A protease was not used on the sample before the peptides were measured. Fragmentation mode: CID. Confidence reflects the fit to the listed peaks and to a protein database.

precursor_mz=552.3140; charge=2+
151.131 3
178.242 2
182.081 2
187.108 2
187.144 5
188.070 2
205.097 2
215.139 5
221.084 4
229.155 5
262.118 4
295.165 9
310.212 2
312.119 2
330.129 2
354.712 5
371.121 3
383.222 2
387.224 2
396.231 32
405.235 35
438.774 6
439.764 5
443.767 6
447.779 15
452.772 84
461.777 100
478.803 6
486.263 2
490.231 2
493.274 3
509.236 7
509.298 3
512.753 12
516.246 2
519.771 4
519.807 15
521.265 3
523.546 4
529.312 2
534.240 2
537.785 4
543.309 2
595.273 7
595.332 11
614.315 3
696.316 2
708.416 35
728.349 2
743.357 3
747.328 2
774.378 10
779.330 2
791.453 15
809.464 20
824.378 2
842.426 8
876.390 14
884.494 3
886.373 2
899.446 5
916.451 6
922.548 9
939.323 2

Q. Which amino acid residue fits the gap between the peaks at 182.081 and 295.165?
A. That is a gap of 113.084, so it matches leucine or isoleucine (L/I) (residue mass 113.084).

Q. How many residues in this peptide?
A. The peptide has 9 residues.

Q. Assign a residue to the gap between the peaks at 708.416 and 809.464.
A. They sit 101.048 apart, and that matches threonine (T) (residue mass 101.048).

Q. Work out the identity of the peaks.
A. {"y1 +Y": 182.08, "y2 +L": 295.17, "y4 +IT": 509.30, "b5": 595.33, "b6 +I": 708.42, "b6 2+": 354.71, "b7 +T": 809.46, "b7 2+": 405.24, "b8 +L": 922.55, "b8 2+": 461.78, "b7-H2O": 791.45, "b7-H2O 2+": 396.23, "b8-H2O 2+": 452.77, "precursor-H2O 2+": 543.31, "internal TI-CO": 187.14, "internal TI": 215.14}

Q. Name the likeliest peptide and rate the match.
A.
1) HRSTIITLY: high, 98%

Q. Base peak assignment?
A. Assignment for m/z 461.777: b8 2+, i.e. the first 8 residues (HRSTIITL), charge 2+.

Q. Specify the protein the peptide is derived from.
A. Equilibrative nucleobase transporter 1 (SLC43A3, Q8NBI5), residues 154 to 162.

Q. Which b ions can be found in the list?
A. b5, b6, b7 and b8.